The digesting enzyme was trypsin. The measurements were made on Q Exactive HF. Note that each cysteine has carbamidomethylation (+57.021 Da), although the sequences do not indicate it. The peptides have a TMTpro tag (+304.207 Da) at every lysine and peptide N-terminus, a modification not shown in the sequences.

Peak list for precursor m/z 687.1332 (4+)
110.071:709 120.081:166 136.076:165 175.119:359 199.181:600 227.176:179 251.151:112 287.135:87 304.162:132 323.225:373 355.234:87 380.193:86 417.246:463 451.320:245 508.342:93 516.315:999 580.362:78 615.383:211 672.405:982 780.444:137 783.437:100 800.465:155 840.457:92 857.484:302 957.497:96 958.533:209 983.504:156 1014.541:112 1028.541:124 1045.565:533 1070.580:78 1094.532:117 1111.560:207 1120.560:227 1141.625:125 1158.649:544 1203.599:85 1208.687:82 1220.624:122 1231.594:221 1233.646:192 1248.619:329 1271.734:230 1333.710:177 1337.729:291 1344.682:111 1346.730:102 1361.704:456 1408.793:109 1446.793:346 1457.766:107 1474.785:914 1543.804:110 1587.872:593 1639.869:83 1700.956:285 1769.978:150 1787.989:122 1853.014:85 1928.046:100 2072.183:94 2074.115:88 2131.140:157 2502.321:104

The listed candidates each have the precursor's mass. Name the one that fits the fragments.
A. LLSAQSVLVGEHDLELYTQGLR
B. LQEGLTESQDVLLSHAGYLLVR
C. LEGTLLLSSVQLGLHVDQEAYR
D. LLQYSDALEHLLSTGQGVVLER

Answer D: LLQYSDALEHLLSTGQGVVLER. Counting the matched b and y ions gives 2 for A, 1 for B, 2 for C and 21 for D.

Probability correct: 99%
Ions assigned: [(175.119, "y1"), (304.162, "y2"), (417.246, "y3"), (516.315, "y4"), (615.383, "y5"), (672.405, "y6"), (800.465, "y7"), (857.484, "y8"), (958.533, "y9"), (1045.565, "y10"), (1158.649, "y11"), (1271.734, "y12"), (1408.793, "y13"), (1208.687, "b8"), (1337.729, "b9"), (1474.785, "b10"), (1587.872, "b11"), (1700.956, "b12"), (1787.989, "b13"), (2074.115, "b16"), (2131.140, "b17"), (287.135, "y2-NH3"), (783.437, "y7-NH3"), (840.457, "y8-NH3"), (1028.541, "y10-NH3"), (1141.625, "y11-NH3"), (1457.766, "b10-NH3"), (1769.978, "b13-H2O"), (1928.046, "b15-H2O"), (1446.793, "a10"), (199.181, "LL-CO internal"), (227.176, "LL internal"), (251.151, "HL internal"), (380.193, "LEH internal"), (110.071, "imm. H"), (136.076, "imm. Y")]